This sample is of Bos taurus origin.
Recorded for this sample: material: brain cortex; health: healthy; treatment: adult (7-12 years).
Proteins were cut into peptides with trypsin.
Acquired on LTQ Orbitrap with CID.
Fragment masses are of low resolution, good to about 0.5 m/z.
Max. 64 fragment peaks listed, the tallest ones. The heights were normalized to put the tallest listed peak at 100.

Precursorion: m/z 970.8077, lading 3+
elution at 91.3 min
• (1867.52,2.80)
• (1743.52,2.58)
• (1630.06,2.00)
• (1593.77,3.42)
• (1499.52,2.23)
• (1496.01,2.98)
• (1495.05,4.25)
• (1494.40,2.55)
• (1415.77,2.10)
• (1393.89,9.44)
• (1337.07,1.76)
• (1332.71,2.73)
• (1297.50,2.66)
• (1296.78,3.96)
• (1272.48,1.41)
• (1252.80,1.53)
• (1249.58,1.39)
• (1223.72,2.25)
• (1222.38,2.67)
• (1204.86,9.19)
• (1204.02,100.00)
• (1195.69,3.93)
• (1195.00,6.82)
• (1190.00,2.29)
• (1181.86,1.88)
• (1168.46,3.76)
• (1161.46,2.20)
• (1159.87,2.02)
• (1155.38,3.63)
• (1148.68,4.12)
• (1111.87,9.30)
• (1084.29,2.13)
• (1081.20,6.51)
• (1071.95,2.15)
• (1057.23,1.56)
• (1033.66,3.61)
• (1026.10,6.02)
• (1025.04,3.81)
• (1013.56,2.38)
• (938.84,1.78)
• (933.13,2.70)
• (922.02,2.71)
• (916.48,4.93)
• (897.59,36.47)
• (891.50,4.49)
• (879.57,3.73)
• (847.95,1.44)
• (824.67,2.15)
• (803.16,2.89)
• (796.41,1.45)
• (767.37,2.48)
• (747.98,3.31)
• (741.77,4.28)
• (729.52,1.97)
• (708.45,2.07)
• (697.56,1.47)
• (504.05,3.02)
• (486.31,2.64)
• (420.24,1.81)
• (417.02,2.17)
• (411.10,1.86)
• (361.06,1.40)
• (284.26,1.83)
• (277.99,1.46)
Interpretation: YGPGEPSPDSETVVTPEAAPEKNPVDVK via the M+1 peak
Probability correct: 0.70
Could also be: YGPGEPSPDSETVVTPEAAPEKN[Deamidated]PVDVK (confidence 0.15)
The 1 Da shift has two readings: isotope or deamidation.
Taxon: Bos taurus
Matched peaks for the first candidate:
486.31,b5-H2O
708.45,b14²⁺
747.98,y14²⁺
767.37,b8-H2O
897.59,y17²⁺
916.48,y27³⁺
1111.87,y21²⁺
1155.38,y22²⁺
1204.02,y23²⁺
1332.71,b26²⁺
1393.89,y13
1415.77,b14
1495.05,y14
1496.01,y14+i
1593.77,y15